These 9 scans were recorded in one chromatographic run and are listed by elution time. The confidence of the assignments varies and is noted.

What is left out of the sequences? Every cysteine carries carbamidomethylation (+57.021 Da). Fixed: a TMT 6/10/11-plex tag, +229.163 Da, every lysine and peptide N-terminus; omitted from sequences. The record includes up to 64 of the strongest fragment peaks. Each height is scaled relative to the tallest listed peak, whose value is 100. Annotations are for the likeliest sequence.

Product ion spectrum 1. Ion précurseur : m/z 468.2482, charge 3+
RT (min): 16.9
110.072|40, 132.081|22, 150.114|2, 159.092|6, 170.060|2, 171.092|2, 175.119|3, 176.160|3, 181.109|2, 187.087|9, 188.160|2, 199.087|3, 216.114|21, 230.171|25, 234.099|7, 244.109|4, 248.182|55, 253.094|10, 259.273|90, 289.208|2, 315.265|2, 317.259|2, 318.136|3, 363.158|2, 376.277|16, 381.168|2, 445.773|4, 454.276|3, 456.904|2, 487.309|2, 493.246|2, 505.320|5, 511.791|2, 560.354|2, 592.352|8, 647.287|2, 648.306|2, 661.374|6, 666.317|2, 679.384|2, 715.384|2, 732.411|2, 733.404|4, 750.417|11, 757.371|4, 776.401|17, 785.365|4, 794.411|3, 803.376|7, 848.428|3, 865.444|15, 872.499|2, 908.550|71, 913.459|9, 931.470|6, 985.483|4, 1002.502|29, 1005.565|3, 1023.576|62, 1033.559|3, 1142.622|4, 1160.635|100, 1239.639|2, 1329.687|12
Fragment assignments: nothing assigned
Ranked matches: unknown

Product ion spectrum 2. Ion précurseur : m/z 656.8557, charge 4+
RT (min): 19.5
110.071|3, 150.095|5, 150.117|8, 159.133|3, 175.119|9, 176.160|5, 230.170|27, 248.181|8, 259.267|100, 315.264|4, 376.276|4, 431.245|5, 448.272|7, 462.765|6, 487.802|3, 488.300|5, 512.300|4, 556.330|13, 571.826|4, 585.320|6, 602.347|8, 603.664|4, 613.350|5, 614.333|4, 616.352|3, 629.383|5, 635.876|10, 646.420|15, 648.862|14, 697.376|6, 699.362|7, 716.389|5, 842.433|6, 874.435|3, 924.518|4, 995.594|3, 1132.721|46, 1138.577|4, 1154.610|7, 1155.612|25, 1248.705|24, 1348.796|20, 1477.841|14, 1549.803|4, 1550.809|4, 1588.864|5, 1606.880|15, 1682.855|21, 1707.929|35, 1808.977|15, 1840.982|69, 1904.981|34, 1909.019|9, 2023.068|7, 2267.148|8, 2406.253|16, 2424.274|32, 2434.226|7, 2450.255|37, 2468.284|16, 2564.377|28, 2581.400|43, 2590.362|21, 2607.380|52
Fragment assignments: nothing assigned
Ranked matches: unassigned

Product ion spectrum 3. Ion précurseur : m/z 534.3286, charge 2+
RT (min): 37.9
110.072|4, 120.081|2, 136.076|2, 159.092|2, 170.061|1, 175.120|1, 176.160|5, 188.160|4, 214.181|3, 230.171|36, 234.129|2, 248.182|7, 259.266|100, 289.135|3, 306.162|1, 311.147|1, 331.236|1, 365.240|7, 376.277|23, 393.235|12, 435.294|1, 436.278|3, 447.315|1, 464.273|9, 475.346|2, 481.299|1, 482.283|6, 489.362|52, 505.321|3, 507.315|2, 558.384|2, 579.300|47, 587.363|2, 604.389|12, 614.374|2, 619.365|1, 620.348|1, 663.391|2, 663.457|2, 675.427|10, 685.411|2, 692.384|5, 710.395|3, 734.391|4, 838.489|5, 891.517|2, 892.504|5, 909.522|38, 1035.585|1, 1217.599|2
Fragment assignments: nothing assigned
Ranked matches: unidentified

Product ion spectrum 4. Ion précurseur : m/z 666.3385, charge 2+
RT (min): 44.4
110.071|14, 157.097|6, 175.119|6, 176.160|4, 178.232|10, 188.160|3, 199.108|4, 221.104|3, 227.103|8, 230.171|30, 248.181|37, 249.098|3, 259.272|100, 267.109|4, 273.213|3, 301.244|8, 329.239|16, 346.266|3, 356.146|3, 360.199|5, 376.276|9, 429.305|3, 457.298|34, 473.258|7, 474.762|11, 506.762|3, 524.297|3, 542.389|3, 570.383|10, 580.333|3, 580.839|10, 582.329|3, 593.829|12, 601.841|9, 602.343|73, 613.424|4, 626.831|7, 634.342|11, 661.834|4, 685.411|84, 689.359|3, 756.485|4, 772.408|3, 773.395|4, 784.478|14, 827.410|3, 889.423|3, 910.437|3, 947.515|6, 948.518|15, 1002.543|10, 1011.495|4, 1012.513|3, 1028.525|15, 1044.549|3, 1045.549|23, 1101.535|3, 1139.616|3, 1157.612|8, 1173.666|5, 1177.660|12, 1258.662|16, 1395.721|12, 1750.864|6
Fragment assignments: nothing assigned
Ranked matches: no confident match

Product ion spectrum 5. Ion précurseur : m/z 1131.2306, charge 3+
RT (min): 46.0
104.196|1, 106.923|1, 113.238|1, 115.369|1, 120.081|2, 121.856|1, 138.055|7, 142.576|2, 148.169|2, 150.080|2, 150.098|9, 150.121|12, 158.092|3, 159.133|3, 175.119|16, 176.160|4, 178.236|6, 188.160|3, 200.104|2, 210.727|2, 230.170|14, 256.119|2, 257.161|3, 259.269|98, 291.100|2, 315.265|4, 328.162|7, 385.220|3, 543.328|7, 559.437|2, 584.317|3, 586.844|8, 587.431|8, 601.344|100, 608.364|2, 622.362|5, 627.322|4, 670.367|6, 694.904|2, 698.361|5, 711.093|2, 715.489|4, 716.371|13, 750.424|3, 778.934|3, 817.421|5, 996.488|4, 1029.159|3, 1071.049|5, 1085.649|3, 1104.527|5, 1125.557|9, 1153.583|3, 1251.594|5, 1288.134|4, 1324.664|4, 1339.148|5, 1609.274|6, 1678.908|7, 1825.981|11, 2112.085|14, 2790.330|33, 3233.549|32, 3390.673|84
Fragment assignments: nothing assigned
Ranked matches: no peptide assigned

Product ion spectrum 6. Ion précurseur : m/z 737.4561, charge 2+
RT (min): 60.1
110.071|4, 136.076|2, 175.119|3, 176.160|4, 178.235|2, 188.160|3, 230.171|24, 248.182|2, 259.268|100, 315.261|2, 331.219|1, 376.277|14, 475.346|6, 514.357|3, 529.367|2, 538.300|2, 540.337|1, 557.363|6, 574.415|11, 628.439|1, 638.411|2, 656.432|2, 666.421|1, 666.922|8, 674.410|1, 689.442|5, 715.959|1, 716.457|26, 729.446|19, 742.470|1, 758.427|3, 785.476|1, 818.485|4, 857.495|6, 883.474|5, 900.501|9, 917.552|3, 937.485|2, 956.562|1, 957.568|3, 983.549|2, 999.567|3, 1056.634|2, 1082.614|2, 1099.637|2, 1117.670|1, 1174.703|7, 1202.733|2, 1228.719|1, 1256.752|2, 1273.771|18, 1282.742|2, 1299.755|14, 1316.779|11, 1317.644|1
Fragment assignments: nothing assigned
Ranked matches: not identified

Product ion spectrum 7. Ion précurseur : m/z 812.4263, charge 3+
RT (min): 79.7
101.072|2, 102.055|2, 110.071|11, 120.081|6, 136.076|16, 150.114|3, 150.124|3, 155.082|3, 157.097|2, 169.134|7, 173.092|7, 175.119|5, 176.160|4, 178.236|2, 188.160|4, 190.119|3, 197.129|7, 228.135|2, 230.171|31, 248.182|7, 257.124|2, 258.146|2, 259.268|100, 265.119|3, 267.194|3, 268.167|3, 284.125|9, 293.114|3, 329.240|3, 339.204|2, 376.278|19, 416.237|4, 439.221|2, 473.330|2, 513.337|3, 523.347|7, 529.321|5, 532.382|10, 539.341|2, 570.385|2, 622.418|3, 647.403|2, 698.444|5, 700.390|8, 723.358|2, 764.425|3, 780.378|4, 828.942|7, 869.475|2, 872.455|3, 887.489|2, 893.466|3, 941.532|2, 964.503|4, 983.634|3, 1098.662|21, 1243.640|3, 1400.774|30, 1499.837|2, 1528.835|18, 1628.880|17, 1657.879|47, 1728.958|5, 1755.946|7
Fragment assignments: nothing assigned
Ranked matches: unassigned

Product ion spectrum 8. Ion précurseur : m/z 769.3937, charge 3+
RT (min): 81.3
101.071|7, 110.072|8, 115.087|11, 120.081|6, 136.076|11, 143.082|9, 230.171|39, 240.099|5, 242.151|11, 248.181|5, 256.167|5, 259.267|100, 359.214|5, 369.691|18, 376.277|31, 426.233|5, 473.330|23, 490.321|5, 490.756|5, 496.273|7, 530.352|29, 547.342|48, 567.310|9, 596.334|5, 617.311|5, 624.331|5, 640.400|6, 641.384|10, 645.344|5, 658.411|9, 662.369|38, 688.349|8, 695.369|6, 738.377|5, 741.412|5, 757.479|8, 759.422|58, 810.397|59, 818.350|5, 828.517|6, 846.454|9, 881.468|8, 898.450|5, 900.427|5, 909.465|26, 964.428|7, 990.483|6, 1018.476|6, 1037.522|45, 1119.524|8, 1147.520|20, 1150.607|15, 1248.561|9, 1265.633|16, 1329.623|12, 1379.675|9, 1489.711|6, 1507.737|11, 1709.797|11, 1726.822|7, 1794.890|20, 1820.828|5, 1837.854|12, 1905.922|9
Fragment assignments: nothing assigned
Ranked matches: unidentified
Several fragments fit a peptide of similar m/z: EHAAGDVQIDNQSDQIALLAVQGPK (4+), giving 376.277 is y1, 473.330 is y2, 496.273 is b2, 530.352 is y3, 567.310 is b3, 658.411 is y4, 695.369 is b5, 757.479 is y5, 810.397 is b6, 828.517 is y6, 909.465 is b7, 1037.522 is b8, 1150.607 is b9, 1265.633 is b10, 1379.675 is b11, 1507.737 is b12, 1709.797 is b14, 1837.854 is b15

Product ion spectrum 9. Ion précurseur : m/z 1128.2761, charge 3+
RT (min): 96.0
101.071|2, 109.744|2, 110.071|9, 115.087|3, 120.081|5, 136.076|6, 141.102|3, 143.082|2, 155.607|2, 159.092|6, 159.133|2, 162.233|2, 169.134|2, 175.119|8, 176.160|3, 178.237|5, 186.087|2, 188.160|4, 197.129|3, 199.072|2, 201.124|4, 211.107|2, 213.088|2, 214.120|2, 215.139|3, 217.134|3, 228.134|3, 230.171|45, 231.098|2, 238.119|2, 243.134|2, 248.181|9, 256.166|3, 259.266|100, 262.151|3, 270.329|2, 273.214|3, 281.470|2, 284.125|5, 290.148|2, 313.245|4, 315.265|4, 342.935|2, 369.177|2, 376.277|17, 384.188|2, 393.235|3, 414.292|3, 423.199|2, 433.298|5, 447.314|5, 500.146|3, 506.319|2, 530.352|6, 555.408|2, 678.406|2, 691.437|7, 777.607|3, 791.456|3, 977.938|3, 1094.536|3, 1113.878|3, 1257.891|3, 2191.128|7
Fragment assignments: nothing assigned
Ranked matches: no peptide assigned

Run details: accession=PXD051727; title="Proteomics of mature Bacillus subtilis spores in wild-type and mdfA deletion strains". The biological material was derived from Bacillus subtilis PY79. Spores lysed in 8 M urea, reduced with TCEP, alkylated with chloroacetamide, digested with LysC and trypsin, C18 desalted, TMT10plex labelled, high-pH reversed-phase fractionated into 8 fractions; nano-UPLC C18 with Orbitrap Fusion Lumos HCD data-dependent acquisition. Recorded for this sample: strain: PY79; material: mature spores; extract: high pH reversed-phase peptide fraction; fraction: 3. Protein cleavage by trypsin.